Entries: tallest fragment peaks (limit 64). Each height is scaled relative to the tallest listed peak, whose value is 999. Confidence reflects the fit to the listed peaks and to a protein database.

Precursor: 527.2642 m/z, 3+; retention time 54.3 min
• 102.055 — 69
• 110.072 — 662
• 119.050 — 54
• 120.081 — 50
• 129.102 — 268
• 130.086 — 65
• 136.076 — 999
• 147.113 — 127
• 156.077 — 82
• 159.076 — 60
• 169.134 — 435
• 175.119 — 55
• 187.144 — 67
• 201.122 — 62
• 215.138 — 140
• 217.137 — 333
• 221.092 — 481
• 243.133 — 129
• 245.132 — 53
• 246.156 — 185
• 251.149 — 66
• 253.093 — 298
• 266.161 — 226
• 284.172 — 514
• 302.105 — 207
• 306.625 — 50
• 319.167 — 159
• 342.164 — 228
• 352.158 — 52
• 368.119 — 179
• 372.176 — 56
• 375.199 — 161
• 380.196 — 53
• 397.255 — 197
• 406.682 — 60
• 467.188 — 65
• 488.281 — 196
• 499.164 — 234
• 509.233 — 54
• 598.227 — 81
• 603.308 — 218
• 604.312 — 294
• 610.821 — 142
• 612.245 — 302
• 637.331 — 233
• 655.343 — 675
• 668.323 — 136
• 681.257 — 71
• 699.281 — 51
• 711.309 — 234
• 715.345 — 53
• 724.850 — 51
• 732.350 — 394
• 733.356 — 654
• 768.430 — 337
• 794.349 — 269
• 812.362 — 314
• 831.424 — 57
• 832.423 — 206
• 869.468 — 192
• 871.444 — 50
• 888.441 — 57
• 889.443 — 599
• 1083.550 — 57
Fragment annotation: 147.113 (y1 +K), 284.172 (y2 +H), 397.255 (y3 +I), 655.343 (y5 +EE), 768.430 (y6 +L), 869.468 (y7 +T), 1083.550 (y9 +DV), 610.821 (y10++ +H), 668.323 (y11++ +D), 245.132 (b2 +LM), 612.245 (b5 +DHD), 306.625 (b5++), 711.309 (b6 +V), 812.362 (b7 +T), 406.682 (b7++), 129.102 (y1-H2O), 130.086 (y1-NH3), 266.161 (y2-H2O), 637.331 (y5-H2O), 319.167 (y5-H2O++), 724.850 (y12-H2O++), 794.349 (b7-H2O), 217.137 (a2), 368.119 (DHD internal), 372.176 (LEE internal), 467.188 (DHDV internal), 499.164 (MDHD internal), 509.233 (EEIH internal), 102.055 (E immonium), 110.072 (H immonium)
Peptide candidates:
1) LMDHDVTLEEIHK, probability 0.99
PTMs: none
Monoisotopic mass: 1578.7712 Da
Bonds covered: 10 of 12
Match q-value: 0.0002

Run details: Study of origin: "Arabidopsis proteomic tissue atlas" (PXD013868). The sample was sourced from Arabidopsis thaliana. Conditions of this sample: strain: Columbia-0; genotype: wild type. The peptides result from digestion with trypsin. The mass spectrometer used was Q Exactive HF, with HCD as the fragmentation method.